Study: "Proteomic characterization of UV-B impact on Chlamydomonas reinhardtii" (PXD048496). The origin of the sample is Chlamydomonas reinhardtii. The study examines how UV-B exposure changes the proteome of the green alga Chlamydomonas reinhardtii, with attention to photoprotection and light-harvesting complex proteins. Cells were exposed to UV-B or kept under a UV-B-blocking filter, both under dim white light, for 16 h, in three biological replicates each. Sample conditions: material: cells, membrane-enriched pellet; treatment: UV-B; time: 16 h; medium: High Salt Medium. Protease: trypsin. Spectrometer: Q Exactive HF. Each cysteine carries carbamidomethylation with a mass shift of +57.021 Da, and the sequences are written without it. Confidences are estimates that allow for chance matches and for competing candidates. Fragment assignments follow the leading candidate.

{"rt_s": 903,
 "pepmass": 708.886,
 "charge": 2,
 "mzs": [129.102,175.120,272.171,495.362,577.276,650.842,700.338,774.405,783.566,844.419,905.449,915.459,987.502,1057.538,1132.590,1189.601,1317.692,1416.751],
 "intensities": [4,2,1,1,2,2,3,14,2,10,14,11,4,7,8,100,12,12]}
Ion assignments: 175.12 -> y1, 774.41 -> y7, 905.45 -> y8, 1132.59 -> y11, 1189.60 -> y12, 1317.69 -> y13, 1057.54 -> y10-H2O, 650.84 -> y13-NH3^2
Suggested sequence: VKGGGLMGQTEAIR, probable, 90%
Chemical formula: C59H105N19O19S | Monoisotopic mass: 1415.7555 Da | From protein: Small ribosomal subunit protein uS9c (rps9, O20029) | Neutral mass: 1415.757 Da | Stretches of unproven order: G4-L6, G8-I13